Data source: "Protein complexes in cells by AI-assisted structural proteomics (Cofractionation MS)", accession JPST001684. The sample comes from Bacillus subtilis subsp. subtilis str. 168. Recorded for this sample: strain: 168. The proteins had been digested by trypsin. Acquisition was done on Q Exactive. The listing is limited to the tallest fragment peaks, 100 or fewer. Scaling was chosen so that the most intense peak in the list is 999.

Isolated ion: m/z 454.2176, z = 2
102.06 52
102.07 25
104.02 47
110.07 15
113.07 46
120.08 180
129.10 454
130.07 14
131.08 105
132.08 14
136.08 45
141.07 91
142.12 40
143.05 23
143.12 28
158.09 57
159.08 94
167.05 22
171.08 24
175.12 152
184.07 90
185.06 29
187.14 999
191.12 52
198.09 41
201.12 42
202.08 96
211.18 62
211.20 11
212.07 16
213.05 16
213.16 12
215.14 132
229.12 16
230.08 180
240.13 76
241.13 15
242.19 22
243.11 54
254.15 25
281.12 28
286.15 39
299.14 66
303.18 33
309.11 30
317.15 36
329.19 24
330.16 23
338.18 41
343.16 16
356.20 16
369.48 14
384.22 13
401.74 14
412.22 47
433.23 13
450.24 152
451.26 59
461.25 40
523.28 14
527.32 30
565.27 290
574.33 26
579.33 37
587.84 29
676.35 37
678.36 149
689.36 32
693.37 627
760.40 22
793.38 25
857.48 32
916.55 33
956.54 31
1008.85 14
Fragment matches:
y1 175.12
y2 303.18
y3 450.24
y4 565.27
y5 678.36
y6 793.38
b2 230.08
b3 343.16
y1-17 158.09
y2-17 286.15
b2-18 212.07
b2-17 213.05
a2 202.08
imm. F 120.08
ID: NDIDFQR
How sure: firm, 99%
Alternative assignments: nothing close
Chemical formula: C38H58N12O14 | Error: +1.2 ppm | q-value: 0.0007 | Protein match: UvrABC system protein B (uvrB, P37954) | Position in protein: 184-190 | Order not shown by the fragments: none